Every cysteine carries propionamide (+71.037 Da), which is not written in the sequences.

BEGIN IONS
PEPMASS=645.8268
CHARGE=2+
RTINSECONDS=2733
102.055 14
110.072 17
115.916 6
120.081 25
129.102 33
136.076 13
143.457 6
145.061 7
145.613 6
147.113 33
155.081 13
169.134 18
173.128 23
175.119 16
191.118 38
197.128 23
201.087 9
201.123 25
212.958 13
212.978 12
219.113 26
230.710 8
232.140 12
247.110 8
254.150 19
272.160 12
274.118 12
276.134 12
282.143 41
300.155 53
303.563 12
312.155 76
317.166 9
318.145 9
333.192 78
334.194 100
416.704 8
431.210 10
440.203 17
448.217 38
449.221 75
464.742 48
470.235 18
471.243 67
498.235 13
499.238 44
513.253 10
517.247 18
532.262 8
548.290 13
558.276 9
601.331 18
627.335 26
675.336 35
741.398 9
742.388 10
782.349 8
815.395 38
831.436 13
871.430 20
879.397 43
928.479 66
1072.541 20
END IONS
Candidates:
1. AFGSPGVGGISEGR (0.99)
Chemical formula: C55H87N17O19
Precursor error: +2.0 ppm
Matched intensity: 29%
Cleavages seen: 9 of 13
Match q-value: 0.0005
Taxon: Bos taurus
Order taken from the database: A1-F2, G8-I10, S11-E12
Ions assigned:
  102.055 immonium E
  120.081 immonium F
  175.119 y1
  191.118 a2
  219.113 b2
  232.140 y2
  254.150 internal PGV
  276.134 b3
  448.217 y4
  464.742 y10^2
  499.238 b6-H2O
  517.247 b6
  675.336 y7
  831.436 y9
  928.479 y10
  1072.541 y12

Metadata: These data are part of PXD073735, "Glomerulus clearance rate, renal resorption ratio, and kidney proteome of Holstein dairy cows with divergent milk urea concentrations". Sample origin: Bos taurus. Experimental condition: strain: German Holstein; material: kidney cortex and medulla; medium: total mixed ration, 15% crude protein. Digestion protease: trypsin. The peptides were measured on Q Exactive HF.